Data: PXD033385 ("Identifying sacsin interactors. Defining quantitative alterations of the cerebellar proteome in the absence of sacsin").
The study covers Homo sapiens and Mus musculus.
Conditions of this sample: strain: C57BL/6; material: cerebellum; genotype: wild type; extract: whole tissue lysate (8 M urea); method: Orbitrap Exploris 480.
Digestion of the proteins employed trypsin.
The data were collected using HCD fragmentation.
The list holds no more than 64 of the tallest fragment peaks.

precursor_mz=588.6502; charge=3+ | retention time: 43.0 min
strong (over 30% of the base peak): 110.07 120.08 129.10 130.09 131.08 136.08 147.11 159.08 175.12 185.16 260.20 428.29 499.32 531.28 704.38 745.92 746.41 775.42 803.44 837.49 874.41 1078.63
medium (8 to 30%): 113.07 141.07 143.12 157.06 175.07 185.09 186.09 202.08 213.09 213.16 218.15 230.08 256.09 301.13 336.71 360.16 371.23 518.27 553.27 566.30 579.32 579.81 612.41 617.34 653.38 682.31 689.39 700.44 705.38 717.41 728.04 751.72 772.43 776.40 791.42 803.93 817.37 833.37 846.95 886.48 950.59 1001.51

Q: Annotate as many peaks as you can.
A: y1-H2O = 129.10, y1 = 147.11, a2 = 131.08, b2 = 159.08, immonium H = 110.07, y1-NH3 = 130.09, y2 = 260.20, y7 = 837.49, y14++ = 745.92, y9 = 1078.63, y15++ = 803.44, y13++ = 717.41, int. GGA = 186.09, y11++ = 653.38, b2-H2O = 141.07, y6 = 700.44, b3-H2O = 256.09, y8 = 950.59, int. DGG = 230.08, y16++ = 846.95

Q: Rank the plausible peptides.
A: ASDGGANIQLHAQQLLK
Est. probability: 0.99

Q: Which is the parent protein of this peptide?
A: Serine/threonine-protein kinase SIK3 (SIK3, Q9Y2K2, Homo sapiens), residues 550 to 566; the same sequence is also encoded elsewhere (other genes: 1).

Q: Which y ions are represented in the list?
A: y1, y2, y6, y7, y8, y9, y11, y13, y14, y15 and y16.

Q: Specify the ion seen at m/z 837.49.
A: m/z 837.49 is labelled y7, which refers to the last 7 residues (HAQQLLK), charge 1+.

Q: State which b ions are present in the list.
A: b2.